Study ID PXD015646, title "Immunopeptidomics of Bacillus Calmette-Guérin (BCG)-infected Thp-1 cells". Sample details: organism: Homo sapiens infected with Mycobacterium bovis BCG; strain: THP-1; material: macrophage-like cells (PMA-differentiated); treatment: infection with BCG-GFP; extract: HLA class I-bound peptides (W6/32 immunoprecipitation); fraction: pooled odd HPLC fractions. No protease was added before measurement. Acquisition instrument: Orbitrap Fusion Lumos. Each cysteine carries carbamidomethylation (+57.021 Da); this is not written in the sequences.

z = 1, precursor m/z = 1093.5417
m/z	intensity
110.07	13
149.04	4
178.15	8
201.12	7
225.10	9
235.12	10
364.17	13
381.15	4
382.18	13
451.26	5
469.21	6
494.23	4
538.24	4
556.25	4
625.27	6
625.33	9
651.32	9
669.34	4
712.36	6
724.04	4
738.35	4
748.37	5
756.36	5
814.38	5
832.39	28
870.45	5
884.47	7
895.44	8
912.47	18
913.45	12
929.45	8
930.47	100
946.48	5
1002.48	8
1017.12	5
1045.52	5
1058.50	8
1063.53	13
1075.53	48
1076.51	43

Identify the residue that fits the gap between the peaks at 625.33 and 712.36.
Gap: 87.03 | Match: serine (S) | Residue mass: 87.03

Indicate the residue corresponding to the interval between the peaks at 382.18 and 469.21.
Here the gap is 87.03, a match for serine (S) with its residue mass of 87.03.

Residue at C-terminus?
Tyrosine [Y].

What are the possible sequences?
FPHSSSLRY
Confidence: 99%
Other contenders: none

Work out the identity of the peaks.
110.07 H immonium | 201.12 internal-SL | 225.10 internal-HS | 235.12 internal-PH | 382.18 b3 | 451.26 y3 | 469.21 b4 | 538.24 b5-H2O | 556.25 b5 | 625.27 b6-H2O | 625.33 y5 | 712.36 y6 | 738.35 b7-H2O | 756.36 b7 | 832.39 y7-NH3 | 884.47 a8 | 895.44 b8-NH3 | 912.47 b8 | 929.45 y8-NH3 | 946.48 y8 | 1075.53 parent-H2O | 1076.51 parent-NH3

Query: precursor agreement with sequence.
-0.7 ppm, based on a calculated m/z of 1093.5425.

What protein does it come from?
Zinc finger protein 440 (ZNF440, Q8IYI8, Homo sapiens), residues 377 to 385.